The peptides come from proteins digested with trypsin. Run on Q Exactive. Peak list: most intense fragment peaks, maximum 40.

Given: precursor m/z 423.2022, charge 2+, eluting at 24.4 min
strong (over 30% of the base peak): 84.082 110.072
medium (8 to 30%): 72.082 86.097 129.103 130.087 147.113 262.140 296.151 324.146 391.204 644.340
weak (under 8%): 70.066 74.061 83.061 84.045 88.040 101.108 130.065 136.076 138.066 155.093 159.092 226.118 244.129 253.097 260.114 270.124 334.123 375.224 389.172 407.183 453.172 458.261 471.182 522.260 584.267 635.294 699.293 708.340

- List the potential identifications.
  1. KDEPNDK (prob. 90%)

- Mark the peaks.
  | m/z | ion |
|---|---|
| 70.066 | imm. P |
| 84.045 | imm. E-H2O |
| 84.082 | imm. K-NH3 |
| 88.040 | imm. D |
| 101.108 | a1 |
| 129.103 | y1-H2O |
| 130.087 | y1-NH3 |
| 147.113 | y1 |
| 226.118 | b2-H2O |
| 244.129 | b2 |
| 262.140 | y2 |
| 584.267 | b5 |
| 699.293 | b6 |

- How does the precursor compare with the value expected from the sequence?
  With a calculated m/z of 423.2036, the error comes to -3.3 ppm.

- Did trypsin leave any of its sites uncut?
  1 skipped, after K1.

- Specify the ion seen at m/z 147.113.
  Ion y1 is the peak at m/z 147.113: the last residue (K), charge 1+.